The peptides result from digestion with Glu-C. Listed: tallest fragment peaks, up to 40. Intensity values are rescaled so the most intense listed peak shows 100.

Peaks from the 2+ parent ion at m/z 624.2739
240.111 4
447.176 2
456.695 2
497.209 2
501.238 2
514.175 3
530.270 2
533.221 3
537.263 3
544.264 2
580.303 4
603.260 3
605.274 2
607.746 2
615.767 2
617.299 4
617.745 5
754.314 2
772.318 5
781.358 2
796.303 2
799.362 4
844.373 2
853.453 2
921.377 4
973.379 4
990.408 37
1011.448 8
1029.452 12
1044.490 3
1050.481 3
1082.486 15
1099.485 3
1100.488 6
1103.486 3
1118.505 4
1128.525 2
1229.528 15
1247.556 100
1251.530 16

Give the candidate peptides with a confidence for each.
#1 EKPPAEM[Oxidation]TEAE, 0.99

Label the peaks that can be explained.
796.303 [y7] | 990.408 [y9] | 1118.505 [y10] | 799.362 [b7] | 1029.452 [b9] | 1100.488 [b10] | 781.358 [b7-18] | 1011.448 [b9-18] | 1082.486 [b10-18] | 615.767 [prec-17^2]

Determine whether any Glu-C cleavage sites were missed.
3 skipped, after E1, E6 and E9.